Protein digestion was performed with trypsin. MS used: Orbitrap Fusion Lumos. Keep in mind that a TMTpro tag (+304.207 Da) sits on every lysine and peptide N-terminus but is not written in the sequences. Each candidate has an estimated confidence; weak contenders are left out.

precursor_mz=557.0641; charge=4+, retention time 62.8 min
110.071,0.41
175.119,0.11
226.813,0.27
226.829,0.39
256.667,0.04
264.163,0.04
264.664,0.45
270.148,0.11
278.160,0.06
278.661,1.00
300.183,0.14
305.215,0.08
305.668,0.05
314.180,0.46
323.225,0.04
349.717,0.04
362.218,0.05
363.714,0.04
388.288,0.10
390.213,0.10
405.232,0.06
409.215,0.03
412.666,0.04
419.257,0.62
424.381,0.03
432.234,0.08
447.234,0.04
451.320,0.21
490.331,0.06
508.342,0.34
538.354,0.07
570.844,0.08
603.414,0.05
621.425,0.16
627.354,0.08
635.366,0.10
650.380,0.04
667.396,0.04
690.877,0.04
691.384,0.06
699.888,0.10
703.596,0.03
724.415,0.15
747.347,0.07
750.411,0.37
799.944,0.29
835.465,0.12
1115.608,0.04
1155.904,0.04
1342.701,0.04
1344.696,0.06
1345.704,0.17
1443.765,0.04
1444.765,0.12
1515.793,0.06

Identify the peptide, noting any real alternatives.
NHAVTEEIKYWAR
Estimated confidence: almost certain, 99%
Other contenders: nothing close

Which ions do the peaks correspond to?
Imm-H 110.071
y1 175.119
b2-NH3(2+) 270.148
b2(2+) 278.661
whole tag 305.215
b3-NH3(2+) 305.668
b3(2+) 314.180
b4(2+) 363.714
b5-H2O(2+) 405.232
b1 419.257
y3 432.234
y6(2+) 570.844
b3 627.354
y7(2+) 635.366
y8-H2O(2+) 690.877
y8-H2O(2+) iso1 691.384
y8(2+) 699.888
y9(2+) 750.411
y10(2+) 799.944
y11(2+) 835.465

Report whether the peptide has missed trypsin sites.
1, on the C-terminal side of K9.

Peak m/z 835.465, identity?
m/z 835.465 is y11(2+): the last 11 residues (AVTEEIKYWAR), charge 2+.